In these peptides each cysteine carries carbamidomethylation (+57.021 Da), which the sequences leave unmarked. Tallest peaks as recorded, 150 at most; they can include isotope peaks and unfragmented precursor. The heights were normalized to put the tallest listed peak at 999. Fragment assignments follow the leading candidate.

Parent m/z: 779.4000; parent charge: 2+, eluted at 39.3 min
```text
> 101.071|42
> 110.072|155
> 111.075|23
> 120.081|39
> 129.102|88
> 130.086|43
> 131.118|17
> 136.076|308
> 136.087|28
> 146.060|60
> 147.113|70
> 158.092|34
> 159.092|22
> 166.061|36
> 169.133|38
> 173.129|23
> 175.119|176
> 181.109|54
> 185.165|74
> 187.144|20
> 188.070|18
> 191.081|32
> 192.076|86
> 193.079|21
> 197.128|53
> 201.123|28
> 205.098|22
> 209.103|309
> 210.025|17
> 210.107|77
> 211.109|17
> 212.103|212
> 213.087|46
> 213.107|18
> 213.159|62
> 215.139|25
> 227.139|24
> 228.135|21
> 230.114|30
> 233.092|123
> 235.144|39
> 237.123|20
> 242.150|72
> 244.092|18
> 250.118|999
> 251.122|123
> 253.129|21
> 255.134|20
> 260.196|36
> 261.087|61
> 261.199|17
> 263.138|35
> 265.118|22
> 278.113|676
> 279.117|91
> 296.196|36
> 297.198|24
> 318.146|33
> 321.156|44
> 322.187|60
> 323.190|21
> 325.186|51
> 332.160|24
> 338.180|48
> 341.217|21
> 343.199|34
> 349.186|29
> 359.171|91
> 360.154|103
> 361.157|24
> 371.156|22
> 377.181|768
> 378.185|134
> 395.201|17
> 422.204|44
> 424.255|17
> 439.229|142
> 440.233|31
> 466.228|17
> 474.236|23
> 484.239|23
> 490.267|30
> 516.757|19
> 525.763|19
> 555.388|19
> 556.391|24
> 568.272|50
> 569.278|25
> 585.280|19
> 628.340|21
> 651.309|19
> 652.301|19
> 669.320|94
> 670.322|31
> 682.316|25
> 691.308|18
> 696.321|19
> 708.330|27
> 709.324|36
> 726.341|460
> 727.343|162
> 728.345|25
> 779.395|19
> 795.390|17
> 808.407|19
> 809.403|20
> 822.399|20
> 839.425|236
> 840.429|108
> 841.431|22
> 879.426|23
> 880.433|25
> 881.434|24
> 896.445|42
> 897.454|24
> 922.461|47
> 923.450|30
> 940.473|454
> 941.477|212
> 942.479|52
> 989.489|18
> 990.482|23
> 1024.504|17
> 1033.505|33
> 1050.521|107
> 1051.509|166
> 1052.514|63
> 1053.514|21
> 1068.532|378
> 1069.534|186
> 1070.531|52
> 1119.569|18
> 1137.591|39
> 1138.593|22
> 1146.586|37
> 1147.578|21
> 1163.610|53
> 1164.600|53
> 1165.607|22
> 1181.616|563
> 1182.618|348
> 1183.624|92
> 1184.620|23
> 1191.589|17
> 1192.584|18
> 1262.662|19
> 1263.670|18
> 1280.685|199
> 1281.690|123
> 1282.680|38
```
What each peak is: 101.071 immonium Q | 136.076 immonium Y | 158.092 y1-NH3+ | 175.119 y1+ | 185.165 internal-VL-CO | 187.144 internal-TL-CO | 197.128 internal-TL-H2O | 212.103 internal-QT-H2O | 213.107 internal-QT-H2O 13C | 213.159 internal-VL | 215.139 internal-TL | 230.114 internal-QT | 235.144 internal-YV-CO | 237.123 internal-TY-CO | 242.150 internal-LQ | 250.118 a2+ | 251.122 a2+ 13C | 261.087 b2-NH3+ | 263.138 internal-YV | 265.118 internal-TY | 278.113 b2+ | 279.117 b2+ 13C | 321.156 y2-NH3+ | 325.186 internal-LQT-H2O | 338.180 y2+ | 341.217 internal-VLQ | 343.199 internal-LQT | 349.186 a3+ | 359.171 b3-H2O+ | 360.154 b3-NH3+ | 361.157 b3-NH3+ 13C | 377.181 b3+ | 378.185 b3+ 13C | 422.204 y3-NH3+ | 439.229 y3+ | 440.233 y3+ 13C | 490.267 b4+ | 525.763 y9-H2O++ | 568.272 y4+ | 569.278 y4+ 13C | 651.309 y5-H2O+ | 669.320 y5+ | 670.322 y5+ 13C | 708.330 y6-H2O+ | 726.341 y6+ | 727.343 y6+ 13C | 728.345 y6+ 13C2 | 779.395 p++ | 822.399 y7-NH3+ | 839.425 y7+ | 840.429 y7+ 13C | 841.431 y7+ 13C2 | 922.461 y8-H2O+ | 923.450 y8-NH3+ | 940.473 y8+ | 941.477 y8+ 13C | 942.479 y8+ 13C2 | 1050.521 y9-H2O+ | 1051.509 y9-NH3+ | 1052.514 y9-NH3+ 13C | 1053.514 y9-NH3+ 13C2 | 1068.532 y9+ | 1069.534 y9+ 13C | 1070.531 y9+ 13C2 | 1119.569 b10+ | 1163.610 y10-H2O+ | 1181.616 y10+ | 1182.618 y10+ 13C | 1183.624 y10+ 13C2 | 1184.620 y10+ 13C3 | 1262.662 y11-H2O+ | 1263.670 y11-H2O+ 13C | 1280.685 y11+ | 1281.690 y11+ 13C
Assignment: NYVLQTLGTETYR - almost certain
Mods: none
Theoretical neutral mass: 1556.7835 Da
Cleavages seen: 11 of 12
Source protein: Importin subunit beta-1 (KPNB1, Q14974)
Taxon: Homo sapiens
Order not shown by the fragments: N1-Y2

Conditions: Source organism: Homo sapiens. Sample conditions: material: ejaculated spermatozoa. Proteolysis was carried out with trypsin. Ion dissociation was performed by HCD.